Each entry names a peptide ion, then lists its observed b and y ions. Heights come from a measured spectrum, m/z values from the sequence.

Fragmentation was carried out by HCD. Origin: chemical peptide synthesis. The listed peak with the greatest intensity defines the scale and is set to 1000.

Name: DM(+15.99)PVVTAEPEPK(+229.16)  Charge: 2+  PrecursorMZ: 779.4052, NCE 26
263.070,140 = b2+;
459.191,270 = b4+;
473.328,180 = y2+;
558.259,240 = b5+;
602.371,30 = y3+;
648.374,590 = y10++;
659.307,90 = b6+;
699.424,1000 = y4+;
730.344,100 = b7+;
828.466,300 = y5+;
859.387,240 = b8+;
899.504,260 = y6+;
1000.551,550 = y7+;
1099.620,280 = y8+;
1295.741,70 = y10+

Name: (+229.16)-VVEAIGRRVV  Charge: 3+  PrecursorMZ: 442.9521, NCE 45
118.086,40 = y1+;
217.155,20 = y2+;
293.693,10 = y5++;
329.239,1000 = b1+;
350.235,20 = y6++;
373.256,100 = y3+;
385.753,110 = y7++;
428.307,740 = b2+;
450.275,150 = y8++;
477.800,40 = b7++;
499.809,80 = y9++;
529.357,160 = y4+;
557.350,720 = b3+;
586.378,30 = y5+;
628.387,180 = b4+;
741.471,20 = b5+;
770.500,20 = y7+;
899.542,20 = y8+;
998.611,10 = y9+

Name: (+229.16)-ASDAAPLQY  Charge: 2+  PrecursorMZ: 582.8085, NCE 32
182.081,60 = y1+;
301.207,20 = b1+;
310.140,50 = y2+;
503.266,150 = b3+;
520.277,40 = y4+;
645.341,1000 = b5+;
742.393,70 = b6+;
855.477,200 = b7+;
983.536,30 = b8+

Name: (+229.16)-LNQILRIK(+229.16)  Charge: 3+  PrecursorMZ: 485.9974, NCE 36
343.254,273 = b1+;
376.276,818 = y1+;
457.297,364 = b2+;
484.316,636 = b6++;
489.360,909 = y2+;
500.347,91 = y6++;
557.369,545 = y7++;
585.356,1000 = b3+;
698.440,364 = b4+;
811.524,91 = b5+

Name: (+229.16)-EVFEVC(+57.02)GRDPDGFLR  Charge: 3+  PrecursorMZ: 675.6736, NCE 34
175.119,570 = y1+;
288.203,50 = y2+;
352.690,40 = y6++;
359.213,190 = b1+;
458.281,170 = b2+;
492.293,1000 = y4+;
516.765,30 = y9++;
603.811,70 = b8++;
605.350,160 = b3+;
607.320,40 = y5+;
646.314,240 = y11++;
661.324,900 = b9++;
704.373,950 = y6+;
709.850,20 = b10++;
734.392,470 = b4+;
767.364,520 = b11++;
784.370,40 = y13++;
795.875,140 = b12++;
819.400,70 = y7+;
833.461,160 = b5+;
833.904,50 = y14++;
869.409,170 = b13++;
925.951,60 = b14++;
1050.513,20 = b7+